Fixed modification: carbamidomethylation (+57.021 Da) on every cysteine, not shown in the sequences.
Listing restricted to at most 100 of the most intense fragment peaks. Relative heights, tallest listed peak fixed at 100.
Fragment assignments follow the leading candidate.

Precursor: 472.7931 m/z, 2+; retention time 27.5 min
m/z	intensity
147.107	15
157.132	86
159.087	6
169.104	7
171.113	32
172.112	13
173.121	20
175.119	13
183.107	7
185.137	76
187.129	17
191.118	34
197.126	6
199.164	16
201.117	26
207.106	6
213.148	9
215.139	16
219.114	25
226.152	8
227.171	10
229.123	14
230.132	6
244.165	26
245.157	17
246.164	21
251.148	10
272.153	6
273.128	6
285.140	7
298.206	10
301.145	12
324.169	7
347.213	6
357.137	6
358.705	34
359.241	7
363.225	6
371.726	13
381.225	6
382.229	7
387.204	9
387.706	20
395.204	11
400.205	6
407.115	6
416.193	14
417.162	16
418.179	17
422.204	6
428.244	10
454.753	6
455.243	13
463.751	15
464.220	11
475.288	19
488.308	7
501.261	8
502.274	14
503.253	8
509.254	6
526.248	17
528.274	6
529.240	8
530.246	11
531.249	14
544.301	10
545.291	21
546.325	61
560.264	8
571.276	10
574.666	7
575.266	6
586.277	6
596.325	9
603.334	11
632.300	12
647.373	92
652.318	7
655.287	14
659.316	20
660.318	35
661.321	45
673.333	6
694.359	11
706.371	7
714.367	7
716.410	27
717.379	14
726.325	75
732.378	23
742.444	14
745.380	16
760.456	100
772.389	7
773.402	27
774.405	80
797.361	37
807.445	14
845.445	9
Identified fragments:
  475.29 y5
  546.33 y6 +A
  647.37 y7 +T
  760.46 y8 +L
  742.44 y8-H2O
  371.73 y8-H2O++
  157.13 a2
Ranked matches:
1. ALLTAGATVK	90%
Modified residues: none | Calculated mass: 943.5702 Da | Precursor mass error: +1.5 ppm | Protein's organism: Toxoplasma gondii | Neutral mass: 943.572 Da

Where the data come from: Sampled organism(s): Toxoplasma gondii ME49. Recorded for this sample: extract: streptavidin enrichment of biotinylated proteins, in-gel tryptic digest. The proteins were cleaved with trypsin.